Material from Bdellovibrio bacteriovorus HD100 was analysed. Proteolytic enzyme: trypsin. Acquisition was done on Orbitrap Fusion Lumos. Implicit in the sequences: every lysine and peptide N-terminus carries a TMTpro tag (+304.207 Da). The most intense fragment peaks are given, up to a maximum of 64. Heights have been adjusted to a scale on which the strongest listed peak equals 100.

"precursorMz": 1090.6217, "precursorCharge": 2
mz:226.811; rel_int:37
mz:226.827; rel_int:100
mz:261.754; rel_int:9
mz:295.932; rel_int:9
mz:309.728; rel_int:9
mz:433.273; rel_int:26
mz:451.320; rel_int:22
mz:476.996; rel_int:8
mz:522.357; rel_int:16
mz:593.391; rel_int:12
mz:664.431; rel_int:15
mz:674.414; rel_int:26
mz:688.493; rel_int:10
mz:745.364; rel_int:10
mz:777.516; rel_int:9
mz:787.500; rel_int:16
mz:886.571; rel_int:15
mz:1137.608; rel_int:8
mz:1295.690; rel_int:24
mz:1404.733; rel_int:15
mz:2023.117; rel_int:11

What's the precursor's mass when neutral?
The value is 2179.229 Da, the product of (m/z − 1.00728) and 2.

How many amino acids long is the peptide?
It contains 15 residues.

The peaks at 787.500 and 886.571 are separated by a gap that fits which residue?
Gap 99.071: valine (V), residue mass 99.068.

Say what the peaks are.
y1 +K 451.320; y2 +A 522.357; y3 +A 593.391; y4 +A 664.431; y5 +L 777.516; b1 +Q 433.273; b3 +LQ 674.414; b4 +L 787.500; b5 +V 886.571

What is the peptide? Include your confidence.
QLQLVSAEDDLAAAK
Assignment confidence: 99%